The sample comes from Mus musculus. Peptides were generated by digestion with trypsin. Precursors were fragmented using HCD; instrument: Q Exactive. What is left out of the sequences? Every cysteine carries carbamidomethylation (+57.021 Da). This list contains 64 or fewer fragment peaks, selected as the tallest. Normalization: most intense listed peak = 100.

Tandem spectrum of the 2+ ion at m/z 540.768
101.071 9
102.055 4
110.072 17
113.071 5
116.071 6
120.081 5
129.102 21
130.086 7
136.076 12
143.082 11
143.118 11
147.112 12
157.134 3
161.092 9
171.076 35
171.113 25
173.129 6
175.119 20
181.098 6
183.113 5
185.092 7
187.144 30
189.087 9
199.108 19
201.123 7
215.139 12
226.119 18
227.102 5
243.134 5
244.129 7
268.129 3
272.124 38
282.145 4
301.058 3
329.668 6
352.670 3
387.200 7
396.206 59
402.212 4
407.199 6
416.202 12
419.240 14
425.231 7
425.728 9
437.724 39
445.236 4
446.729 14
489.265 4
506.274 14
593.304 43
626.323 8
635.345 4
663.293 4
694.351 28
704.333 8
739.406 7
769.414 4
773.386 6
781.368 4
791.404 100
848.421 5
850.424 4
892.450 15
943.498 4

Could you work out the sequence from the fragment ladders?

Precursor neutral mass is 1079.521 Da (m/z 540.768, charge state 2+).

From a start of water plus a proton (19.018), the y ions read from the C-terminal end:
y1 175.119: +156.101 = R
y3 419.240: +244.121 = a gap that fits F + P, or L/I + M (order open)
y4 506.274: +87.034 = S
y5 593.304: +87.030 = S
y6 694.351: +101.047 = T
y7 791.404: +97.053 = P
y8 892.450: +101.046 = T
The last y ion falls 188.08 short of MH+, which corresponds to a gap that fits G + M, or S + T (order open)

These singly charged ions give only part of the sequence: [188.08 Da]TPTSS[244.121 Da]R.

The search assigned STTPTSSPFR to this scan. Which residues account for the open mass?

ST weighs 188.080, for the gap of 188.08.
PF weighs 244.121, for the gap of 244.121.
The peptide's calculated mass is 1079.525 Da.

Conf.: secure, 99%
Fragment annotation: 175.119 y1, 419.240 y3, 506.274 y4, 593.304 y5, 694.351 y6, 791.404 y7, 396.206 y7^2, 892.450 y8, 446.729 y8^2, 189.087 b2, 402.212 y3-17, 387.200 y7-18^2, 437.724 y8-18^2, 171.076 b2-18, 272.124 b3-18, 161.092 a2, 171.113 int(TP-28), 181.098 int(TP-18), 185.092 int(SP), 199.108 int(TP), 120.081 imm. F